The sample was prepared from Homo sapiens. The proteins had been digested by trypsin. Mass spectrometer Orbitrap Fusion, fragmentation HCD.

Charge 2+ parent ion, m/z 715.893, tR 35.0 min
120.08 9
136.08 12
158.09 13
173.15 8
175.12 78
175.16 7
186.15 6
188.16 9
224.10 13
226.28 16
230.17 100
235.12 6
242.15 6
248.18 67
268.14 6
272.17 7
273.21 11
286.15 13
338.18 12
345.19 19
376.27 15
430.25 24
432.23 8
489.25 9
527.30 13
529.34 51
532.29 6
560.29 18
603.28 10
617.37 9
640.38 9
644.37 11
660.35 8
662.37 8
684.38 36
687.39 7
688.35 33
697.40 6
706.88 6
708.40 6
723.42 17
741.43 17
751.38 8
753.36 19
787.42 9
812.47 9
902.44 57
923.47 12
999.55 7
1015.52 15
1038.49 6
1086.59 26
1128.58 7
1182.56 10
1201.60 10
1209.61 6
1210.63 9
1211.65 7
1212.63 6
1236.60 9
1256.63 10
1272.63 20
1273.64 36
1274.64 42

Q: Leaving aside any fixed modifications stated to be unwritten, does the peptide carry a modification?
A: Yes, this peptide has a TMT 6/10/11-plex tag on the N-terminus.

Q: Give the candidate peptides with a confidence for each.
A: (+229.16)-DSGAQVDLLQR (very high)

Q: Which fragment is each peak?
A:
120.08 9 ?
136.08 12 ?
158.09 13 y1-NH3
173.15 8 ?
175.12 78 y1
175.16 7 ?
186.15 6 ?
188.16 9 ?
224.10 13 ?
226.28 16 ?
230.17 100 whole tag
235.12 6 ?
242.15 6 ?
248.18 67 ?
268.14 6 ?
272.17 7 ?
273.21 11 ?
286.15 13 y2-NH3
338.18 12 ?
345.19 19 b1
376.27 15 ?
430.25 24 ?
432.23 8 b2
489.25 9 b3
527.30 13 ?
529.34 51 y4
532.29 6 a4
560.29 18 b4
603.28 10 ?
617.37 9 ?
640.38 9 ?
644.37 11 y5
660.35 8 a5
662.37 8 ?
684.38 36 ?
687.39 7 ?
688.35 33 b5
697.40 6 ?
706.88 6 p-H2O++
708.40 6 ?
723.42 17 ?
741.43 17 ?
751.38 8 ?
753.36 19 ?
787.42 9 b6
812.47 9 ?
902.44 57 b7
923.47 12 ?
999.55 7 y9
1015.52 15 b8
1038.49 6 ?
1086.59 26 y10
1128.58 7 ?
1182.56 10 ?
1201.60 10 ?
1209.61 6 ?
1210.63 9 ?
1211.65 7 ?
1212.63 6 ?
1236.60 9 ?
1256.63 10 ?
1272.63 20 ?
1273.64 36 ?
1274.64 42 ?